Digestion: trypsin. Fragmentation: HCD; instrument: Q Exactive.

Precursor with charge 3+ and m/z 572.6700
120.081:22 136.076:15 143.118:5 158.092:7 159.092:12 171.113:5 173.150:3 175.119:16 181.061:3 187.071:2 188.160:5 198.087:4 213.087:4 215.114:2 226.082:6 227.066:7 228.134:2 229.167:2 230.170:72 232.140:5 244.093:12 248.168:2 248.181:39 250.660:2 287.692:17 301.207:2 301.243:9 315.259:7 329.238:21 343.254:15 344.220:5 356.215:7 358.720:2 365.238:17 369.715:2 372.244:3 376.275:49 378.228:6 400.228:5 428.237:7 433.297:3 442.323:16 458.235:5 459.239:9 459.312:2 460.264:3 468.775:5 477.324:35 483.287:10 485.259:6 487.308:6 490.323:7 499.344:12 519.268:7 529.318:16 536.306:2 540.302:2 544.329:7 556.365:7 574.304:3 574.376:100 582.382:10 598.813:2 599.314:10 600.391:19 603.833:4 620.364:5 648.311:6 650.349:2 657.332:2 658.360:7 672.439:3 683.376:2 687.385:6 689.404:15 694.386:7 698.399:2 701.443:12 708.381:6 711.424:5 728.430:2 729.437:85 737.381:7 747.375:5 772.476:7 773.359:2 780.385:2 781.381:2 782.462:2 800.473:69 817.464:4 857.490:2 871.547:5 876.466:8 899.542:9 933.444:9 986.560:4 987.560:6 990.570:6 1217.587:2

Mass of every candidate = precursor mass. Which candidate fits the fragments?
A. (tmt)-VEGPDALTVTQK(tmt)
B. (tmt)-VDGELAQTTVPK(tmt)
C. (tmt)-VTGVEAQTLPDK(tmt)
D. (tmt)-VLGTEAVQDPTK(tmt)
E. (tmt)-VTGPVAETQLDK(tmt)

It is D, (tmt)-VLGTEAVQDPTK(tmt). Per candidate, the matched b and y ions number 3 for A, 3 for B, 5 for C, 15 for D and 4 for E.

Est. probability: 99%
Peaks accounted for: 574.376: y(3) | 729.437: b(5) | 230.170: intact tag | 800.473: b(6) | 376.275: y(1) | 477.324: y(2) | 329.238: b(1) | 600.391: b(4) | 287.692: y(3)^2+ | 442.323: b(2) | 689.404: y(4) | 701.443: a(5) | 499.344: b(3) | 244.093: QD internal | 582.382: b(4)-H2O | 899.542: b(7) | 301.243: a(1) | 556.365: y(3)-H2O | 772.476: a(6) | 694.386: y(11)^2+ | 987.560: y(7) | 400.228: y(5)-H2O^2+ | 711.424: b(5)-H2O | 871.547: a(7) | 143.118: LG-CO internal | 171.113: LG internal | 817.464: y(5) | 213.087: DP internal | 459.312: y(2)-H2O | 782.462: b(6)-H2O | 228.134: VQ internal